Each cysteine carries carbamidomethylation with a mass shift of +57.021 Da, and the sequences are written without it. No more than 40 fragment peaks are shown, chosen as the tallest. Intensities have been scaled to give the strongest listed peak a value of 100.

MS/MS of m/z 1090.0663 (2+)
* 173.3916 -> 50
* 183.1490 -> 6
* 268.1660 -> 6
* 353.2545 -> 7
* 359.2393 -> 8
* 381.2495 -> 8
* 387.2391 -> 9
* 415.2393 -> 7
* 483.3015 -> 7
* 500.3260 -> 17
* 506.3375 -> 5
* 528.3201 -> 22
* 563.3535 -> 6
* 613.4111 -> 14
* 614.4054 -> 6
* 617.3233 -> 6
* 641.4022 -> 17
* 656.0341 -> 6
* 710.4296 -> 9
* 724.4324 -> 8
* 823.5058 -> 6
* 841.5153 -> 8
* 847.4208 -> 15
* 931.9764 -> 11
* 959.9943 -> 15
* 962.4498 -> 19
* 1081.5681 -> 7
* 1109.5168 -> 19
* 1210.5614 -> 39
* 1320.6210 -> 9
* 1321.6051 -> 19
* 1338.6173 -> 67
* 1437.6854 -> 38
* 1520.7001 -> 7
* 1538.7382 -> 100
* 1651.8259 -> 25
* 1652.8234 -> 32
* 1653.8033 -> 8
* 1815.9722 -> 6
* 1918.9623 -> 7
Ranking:
1. IFGPIITVQTFDTEEEAIR [99%]
Mods: none; Elemental formula: C99H155N23O32; Theoretical neutral mass: 2178.1208 Da; Matched intensity: 80%; Cleavages seen: 12 of 18; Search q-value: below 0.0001; Protein: Gamma-aminobutyraldehyde dehydrogenase (prr, A0A0D8FY51); Organism: Ferrimicrobium acidiphilum; Specificity: one end was not made by the enzyme
Assignments:
| m/z | ion |
|---|---|
| 268.1660 | int GPI |
| 359.2393 | y3+ |
| 381.2495 | int GPII |
| 387.2391 | a4+ |
| 415.2393 | b4+ |
| 500.3260 | a5+ |
| 528.3201 | b5+ |
| 613.4111 | a6+ |
| 617.3233 | y5+ |
| 641.4022 | b6+ |
| 724.4324 | b7-H2O+ |
| 823.5058 | b8-H2O+ |
| 841.5153 | b8+ |
| 847.4208 | y7+ |
| 959.9943 | y17++ |
| 962.4498 | y8+ |
| 1081.5681 | parent-NH3++ |
| 1109.5168 | y9+ |
| 1210.5614 | y10+ |
| 1320.6210 | y11-H2O+ |
| 1321.6051 | y11-NH3+ |
| 1338.6173 | y11+ |
| 1437.6854 | y12+ |
| 1538.7382 | y13+ |
| 1651.8259 | y14+ |
| 1652.8234 | y14+ isotope |
| 1918.9623 | y17+ |

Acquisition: The sample analysed here came from Ferrimicrobium acidiphilum DSM 19497. Conditions of this sample: run type: fraction series; strain: DSM 19497; material: cells; fraction: basic reverse phase fraction 02. The sample was digested using trypsin. For these measurements the instrument was Orbitrap Fusion and fragmentation was done by HCD.